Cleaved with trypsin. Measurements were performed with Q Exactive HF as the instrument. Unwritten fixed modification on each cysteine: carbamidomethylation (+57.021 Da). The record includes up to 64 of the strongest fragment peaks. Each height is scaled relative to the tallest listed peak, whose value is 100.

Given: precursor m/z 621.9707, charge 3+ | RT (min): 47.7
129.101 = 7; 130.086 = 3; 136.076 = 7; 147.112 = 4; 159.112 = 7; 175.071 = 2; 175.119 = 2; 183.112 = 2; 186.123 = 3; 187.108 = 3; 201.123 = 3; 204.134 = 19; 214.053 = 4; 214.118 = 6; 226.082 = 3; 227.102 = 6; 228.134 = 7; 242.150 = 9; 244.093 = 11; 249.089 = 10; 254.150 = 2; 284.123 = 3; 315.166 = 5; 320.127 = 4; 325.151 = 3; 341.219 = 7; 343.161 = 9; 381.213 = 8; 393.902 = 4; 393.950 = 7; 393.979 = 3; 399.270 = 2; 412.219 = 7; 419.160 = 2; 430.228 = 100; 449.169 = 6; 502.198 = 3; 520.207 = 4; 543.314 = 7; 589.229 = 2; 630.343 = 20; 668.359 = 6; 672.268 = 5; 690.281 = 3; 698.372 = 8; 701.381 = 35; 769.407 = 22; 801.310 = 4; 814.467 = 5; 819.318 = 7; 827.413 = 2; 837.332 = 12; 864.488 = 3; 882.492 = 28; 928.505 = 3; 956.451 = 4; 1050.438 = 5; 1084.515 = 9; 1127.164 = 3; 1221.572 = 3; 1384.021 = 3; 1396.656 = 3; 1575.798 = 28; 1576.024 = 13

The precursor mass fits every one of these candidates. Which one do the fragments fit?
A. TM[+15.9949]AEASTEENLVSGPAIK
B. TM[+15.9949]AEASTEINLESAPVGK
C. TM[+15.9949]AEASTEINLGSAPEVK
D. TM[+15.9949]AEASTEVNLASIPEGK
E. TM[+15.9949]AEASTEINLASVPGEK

Choice D, TM[+15.9949]AEASTEVNLASIPEGK. In terms of matched b and y ions, the counts are 6 for A, 7 for B, 8 for C, 14 for D and 7 for E.

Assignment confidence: 99%
Identified fragments:
y4: 430.23
y7: 701.38
y6: 630.34
y2: 204.13
b8: 837.33
b2: 249.09
int EVN: 343.16
y5: 543.31
b8-H2O: 819.32
int NL: 228.13
y4-H2O: 412.22
y1-H2O: 129.10
int VN: 214.12
b4: 449.17
int PE: 227.10
y3-H2O: 315.17
b10: 1050.44
y8: 814.47
y1: 147.11
b5: 520.21
b3: 320.13
y9: 928.51
y1-NH3: 130.09
b7-H2O: 690.28
int EVN-H2O: 325.15
y2-NH3: 187.11
int PEG: 284.12
y2-H2O: 186.12
b5-H2O: 502.20
int SI: 201.12
int M[+15.9949]AEA: 419.16
int SI-H2O: 183.11
b6-H2O: 589.23
Likely also present: SSSVLTSTVFSK/2 at m/z 621.83, with b2 175.07, y3 381.21, y6 668.36, y7 769.41, y8 882.49